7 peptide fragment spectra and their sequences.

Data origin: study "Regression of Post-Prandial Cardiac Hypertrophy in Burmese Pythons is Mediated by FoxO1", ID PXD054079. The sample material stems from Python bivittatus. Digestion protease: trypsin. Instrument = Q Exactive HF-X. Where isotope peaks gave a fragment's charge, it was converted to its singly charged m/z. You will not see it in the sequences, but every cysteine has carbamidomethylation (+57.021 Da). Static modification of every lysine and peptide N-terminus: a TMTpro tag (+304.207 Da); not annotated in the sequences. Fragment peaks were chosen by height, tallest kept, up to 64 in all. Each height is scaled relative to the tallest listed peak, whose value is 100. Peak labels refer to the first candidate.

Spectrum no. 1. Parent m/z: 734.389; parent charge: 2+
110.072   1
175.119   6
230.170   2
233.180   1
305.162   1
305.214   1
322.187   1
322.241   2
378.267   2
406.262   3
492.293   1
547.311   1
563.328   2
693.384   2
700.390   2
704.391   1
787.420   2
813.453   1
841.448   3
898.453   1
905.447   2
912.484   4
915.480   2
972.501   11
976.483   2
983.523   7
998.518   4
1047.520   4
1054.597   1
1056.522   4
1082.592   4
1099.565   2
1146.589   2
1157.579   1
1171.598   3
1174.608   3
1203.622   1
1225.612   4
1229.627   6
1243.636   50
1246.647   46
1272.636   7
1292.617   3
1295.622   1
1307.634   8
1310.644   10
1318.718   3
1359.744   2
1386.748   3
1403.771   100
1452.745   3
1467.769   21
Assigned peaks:
  175.119 y1 +R
  322.187 y2 +F
  492.293 y4 +AV
  563.328 y5 +A
  700.390 y6 +H
  787.420 y7 +S
  915.480 y8 +Q
  406.262 b1 +T
  905.447 b5
  976.483 b6 +A
  1047.520 b7 +A
  1146.589 b8 +V
  305.162 y2-NH3
  898.453 y8-NH3
  998.518 y9-CH4SO
  704.391 b4-CH4SO
  841.448 b5-CH4SO
  912.484 b6-CH4SO
  983.523 b7-CH4SO
  1082.592 b8-CH4SO
  378.267 a1
  1467.769 prec
  110.072 imm(H)
  305.214 cleaved tag
Call: TM(+15.99)QSHAAVFR
Reliability: 0.90
Also possible: none found
Intensity explained: 22%; Cleavages seen: 9 of 9

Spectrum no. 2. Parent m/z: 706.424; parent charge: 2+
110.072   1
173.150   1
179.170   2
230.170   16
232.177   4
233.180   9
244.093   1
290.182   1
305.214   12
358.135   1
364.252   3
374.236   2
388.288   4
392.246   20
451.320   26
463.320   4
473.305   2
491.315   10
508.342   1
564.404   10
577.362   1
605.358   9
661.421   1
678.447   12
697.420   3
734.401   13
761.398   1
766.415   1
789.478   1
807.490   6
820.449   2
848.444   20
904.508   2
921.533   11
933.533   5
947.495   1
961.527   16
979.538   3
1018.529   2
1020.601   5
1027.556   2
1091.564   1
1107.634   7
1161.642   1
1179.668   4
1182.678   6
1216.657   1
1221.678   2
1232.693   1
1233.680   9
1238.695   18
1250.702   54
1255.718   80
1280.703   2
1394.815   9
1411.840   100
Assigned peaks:
  451.320 y1 +K
  564.404 y2 +L
  678.447 y3 +N
  807.490 y4 +E
  921.533 y5 +N
  1020.601 y6 +V
  392.246 b1 +S
  491.315 b2 +V
  605.358 b3 +N
  734.401 b4 +E
  848.444 b5 +N
  961.527 b6 +L
  661.421 y3-NH3
  789.478 y4-H2O
  904.508 y5-NH3
  473.305 b2-H2O
  364.252 a1
  463.320 a2
  577.362 a3
  820.449 a5
  933.533 a6
  697.420 prec-H2O^2
  1411.840 prec
  358.135 NEN internal
  305.214 cleaved tag
Call: SVNENLK
Reliability: 0.99
Also possible: none found
Intensity explained: 54%; Cleavages seen: 6 of 6

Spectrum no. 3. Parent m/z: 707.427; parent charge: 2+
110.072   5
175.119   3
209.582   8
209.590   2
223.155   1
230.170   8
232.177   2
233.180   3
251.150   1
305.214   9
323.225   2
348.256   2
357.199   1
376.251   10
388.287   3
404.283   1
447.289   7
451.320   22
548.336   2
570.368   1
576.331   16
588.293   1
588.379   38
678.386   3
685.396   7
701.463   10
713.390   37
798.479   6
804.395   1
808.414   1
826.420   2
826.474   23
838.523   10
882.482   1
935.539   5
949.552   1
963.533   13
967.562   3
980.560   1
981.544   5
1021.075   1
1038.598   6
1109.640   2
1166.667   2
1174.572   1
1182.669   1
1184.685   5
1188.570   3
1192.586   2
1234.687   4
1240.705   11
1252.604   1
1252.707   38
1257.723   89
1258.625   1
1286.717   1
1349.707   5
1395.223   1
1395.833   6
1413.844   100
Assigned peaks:
  451.320 y1 +K
  588.379 y2 +H
  701.463 y3 +I
  838.523 y4 +H
  967.562 y5 +E
  1038.598 y6 +A
  376.251 b1 +A
  447.289 b2 +A
  576.331 b3 +E
  713.390 b4 +H
  357.199 b4^2
  826.474 b5 +I
  963.533 b6 +H
  570.368 y2-H2O
  949.552 y5-H2O
  348.256 a1
  548.336 a3
  685.396 a4
  798.479 a5
  935.539 a6
  1413.844 prec
  110.072 imm(H)
  305.214 cleaved tag
Call: AAEHIHK
Reliability: 0.99
Also possible: none found
Intensity explained: 60%; Cleavages seen: 6 of 6

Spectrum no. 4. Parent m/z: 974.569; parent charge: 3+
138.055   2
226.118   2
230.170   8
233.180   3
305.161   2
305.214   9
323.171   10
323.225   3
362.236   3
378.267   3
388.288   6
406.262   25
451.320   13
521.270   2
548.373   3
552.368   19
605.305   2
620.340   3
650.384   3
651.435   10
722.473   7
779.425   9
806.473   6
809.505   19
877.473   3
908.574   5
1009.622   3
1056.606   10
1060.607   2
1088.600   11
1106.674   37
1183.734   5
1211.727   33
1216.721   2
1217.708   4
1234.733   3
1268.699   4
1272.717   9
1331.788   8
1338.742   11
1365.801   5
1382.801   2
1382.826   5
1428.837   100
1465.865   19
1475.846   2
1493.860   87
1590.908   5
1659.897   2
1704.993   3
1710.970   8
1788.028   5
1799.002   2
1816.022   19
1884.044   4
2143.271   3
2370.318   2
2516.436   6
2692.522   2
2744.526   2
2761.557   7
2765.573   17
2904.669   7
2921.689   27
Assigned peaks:
  451.320 y1 +K
  552.368 y2 +T
  651.435 y3 +V
  722.473 y4 +A
  809.505 y5 +S
  908.574 y6 +V
  1009.622 y7 +T
  1106.674 y8 +P
  1234.733 y9 +Q
  1331.788 y10 +P
  1428.837 y11 +P
  1710.970 y14 +PGQ
  2143.271 y15 +K
  2516.436 y18 +PFE
  406.262 b1 +T
  650.384 b3 +PF
  779.425 b4 +E
  1211.727 b5 +K
  1365.801 b7 +PG
  1493.860 b8 +Q
  1590.908 b9 +P
  1816.022 b11 +PQ
  2370.318 b17
  1216.721 y9-H2O
  1217.708 y9-NH3
  1475.846 b8-H2O
  1799.002 b11-NH3
  378.267 a1
  1183.734 a5
  1465.865 a8
  1788.028 a11
  2921.689 prec
  226.118 QP internal
  323.171 QPP internal
  521.270 PPQPT internal
  605.305 PGQPPQ internal
  620.340 PPQPTV internal
  806.473 PFEK internal
  305.214 cleaved tag
Call: TPFEKPGQPPQPTVSAVTK
Reliability: 0.99
Also possible: none found
Intensity explained: 80%; Cleavages seen: 16 of 18

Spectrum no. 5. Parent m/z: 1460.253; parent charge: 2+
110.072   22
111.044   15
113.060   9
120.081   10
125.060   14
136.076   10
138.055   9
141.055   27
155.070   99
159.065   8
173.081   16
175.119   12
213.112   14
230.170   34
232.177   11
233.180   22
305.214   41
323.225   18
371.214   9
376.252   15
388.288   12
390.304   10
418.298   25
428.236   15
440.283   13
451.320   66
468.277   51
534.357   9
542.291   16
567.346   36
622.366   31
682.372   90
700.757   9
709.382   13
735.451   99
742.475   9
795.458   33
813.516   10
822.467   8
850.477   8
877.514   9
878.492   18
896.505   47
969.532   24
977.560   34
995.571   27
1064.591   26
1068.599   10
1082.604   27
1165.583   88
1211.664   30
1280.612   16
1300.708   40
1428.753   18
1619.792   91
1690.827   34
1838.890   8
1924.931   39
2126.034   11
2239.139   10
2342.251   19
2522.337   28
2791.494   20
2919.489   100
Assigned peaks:
  175.119 y1 +R
  622.366 y6
  735.451 y7 +L
  850.477 y8 +D
  1165.583 y11 +GEE
  1280.612 y12 +D
  1619.792 y15 +PEI
  1690.827 y16 +A
  1924.931 y18 +SF
  468.277 b1 +Y
  567.346 b2 +V
  682.372 b3 +D
  795.458 b4 +L
  896.505 b5 +T
  995.571 b6 +V
  1082.604 b7 +S
  1300.708 b9 +FA
  878.492 b5-H2O
  977.560 b6-H2O
  1064.591 b7-H2O
  1211.664 b8-H2O
  440.283 a1
  2919.489 prec
  120.081 imm(F)
  136.076 imm(Y)
  305.214 cleaved tag
Call: YVDLTVSFAPEIDGEEDLPGPPVR
Reliability: 0.99
Also possible: none found
Intensity explained: 60%; Cleavages seen: 15 of 23

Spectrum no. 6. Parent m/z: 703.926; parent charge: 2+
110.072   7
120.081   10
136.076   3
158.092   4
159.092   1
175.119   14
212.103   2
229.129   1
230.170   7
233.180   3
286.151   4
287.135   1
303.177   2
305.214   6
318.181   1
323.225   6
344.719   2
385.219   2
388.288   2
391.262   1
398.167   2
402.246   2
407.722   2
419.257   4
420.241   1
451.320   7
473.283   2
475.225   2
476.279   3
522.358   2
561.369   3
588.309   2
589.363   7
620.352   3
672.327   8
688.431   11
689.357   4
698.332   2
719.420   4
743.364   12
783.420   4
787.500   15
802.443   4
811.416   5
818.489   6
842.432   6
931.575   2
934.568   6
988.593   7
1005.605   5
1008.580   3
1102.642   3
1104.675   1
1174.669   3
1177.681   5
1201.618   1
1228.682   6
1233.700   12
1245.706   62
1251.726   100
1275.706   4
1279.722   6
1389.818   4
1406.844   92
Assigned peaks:
  175.119 y1 +R
  303.177 y3 +GA
  402.246 y4 +V
  473.283 y5 +A
  620.352 y6 +F
  719.420 y7 +V
  818.489 y8 +V
  931.575 y9 +I
  988.593 y10 +G
  419.257 b1 +N
  476.279 b2 +G
  589.363 b3 +I
  688.431 b4 +V
  787.500 b5 +V
  934.568 b6 +F
  1005.605 b7 +A
  1104.675 b8 +V
  158.092 y1-NH3
  229.129 y2-NH3
  286.151 y3-NH3
  385.219 y4-NH3
  391.262 a1
  561.369 a3
  1406.844 prec
  318.181 VFA internal
  120.081 imm(F)
  305.214 cleaved tag
Call: NGIVVFAVGAR
Reliability: 0.99
Also possible: none found
Intensity explained: 41%; Cleavages seen: 9 of 10

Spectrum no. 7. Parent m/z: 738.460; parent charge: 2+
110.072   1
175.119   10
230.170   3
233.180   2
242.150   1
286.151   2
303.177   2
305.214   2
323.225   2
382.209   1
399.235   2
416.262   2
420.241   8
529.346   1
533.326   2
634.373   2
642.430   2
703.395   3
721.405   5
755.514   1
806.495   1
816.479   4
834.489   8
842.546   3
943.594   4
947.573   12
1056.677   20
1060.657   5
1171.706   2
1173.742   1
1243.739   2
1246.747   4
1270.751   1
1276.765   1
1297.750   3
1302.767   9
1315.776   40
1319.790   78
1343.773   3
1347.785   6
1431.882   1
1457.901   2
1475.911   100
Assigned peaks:
  175.119 y1 +R
  303.177 y2 +Q
  416.262 y3 +L
  529.346 y4 +I
  642.430 y5 +L
  755.514 y6 +I
  842.546 y7 +S
  943.594 y8 +T
  1056.677 y9 +L
  420.241 b1 +D
  533.326 b2 +L
  634.373 b3 +T
  721.405 b4 +S
  834.489 b5 +I
  947.573 b6 +L
  1060.657 b7 +I
  1173.742 b8 +L
  286.151 y2-NH3
  399.235 y3-NH3
  703.395 b4-H2O
  816.479 b5-H2O
  806.495 a5
  1475.911 prec
  305.214 cleaved tag
Call: DLTSILILQR
Reliability: 0.99
Also possible: none found
Intensity explained: 55%; Cleavages seen: 9 of 9